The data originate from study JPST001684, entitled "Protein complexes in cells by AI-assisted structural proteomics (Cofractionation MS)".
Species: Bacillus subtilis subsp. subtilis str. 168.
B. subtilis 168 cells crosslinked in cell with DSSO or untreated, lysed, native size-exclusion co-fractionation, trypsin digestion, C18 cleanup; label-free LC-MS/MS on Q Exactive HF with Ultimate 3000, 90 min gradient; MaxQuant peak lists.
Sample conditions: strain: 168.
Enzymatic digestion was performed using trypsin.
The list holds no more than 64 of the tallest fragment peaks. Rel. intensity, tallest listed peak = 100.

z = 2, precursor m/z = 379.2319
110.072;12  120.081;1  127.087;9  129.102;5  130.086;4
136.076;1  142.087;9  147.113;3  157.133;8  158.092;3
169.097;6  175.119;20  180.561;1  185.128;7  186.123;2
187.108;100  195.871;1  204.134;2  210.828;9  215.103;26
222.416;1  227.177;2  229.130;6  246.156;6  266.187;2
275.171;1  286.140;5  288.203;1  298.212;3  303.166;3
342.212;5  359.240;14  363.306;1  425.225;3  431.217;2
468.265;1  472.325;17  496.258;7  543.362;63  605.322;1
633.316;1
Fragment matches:
157.133  int. AI-28
158.092  y1-17
175.119  y1
185.128  int. AI
187.108  a2
215.103  b2
227.177  int. IL
229.130  y2-17
246.156  y2
286.140  b3
298.212  int. AIL
342.212  y3-17
359.240  y3
472.325  y4
543.362  y5
Possible sequences: {"DVAILAR": "99%"}
Monoisotopic mass: 756.4494 Da
Mass error: -0.2 ppm
Source protein: ATP-dependent helicase/deoxyribonuclease subunit B (addB, P23477)
Protein positions: 344-350
Observed mass: 756.449 Da
Order not shown by the fragments: D1-V2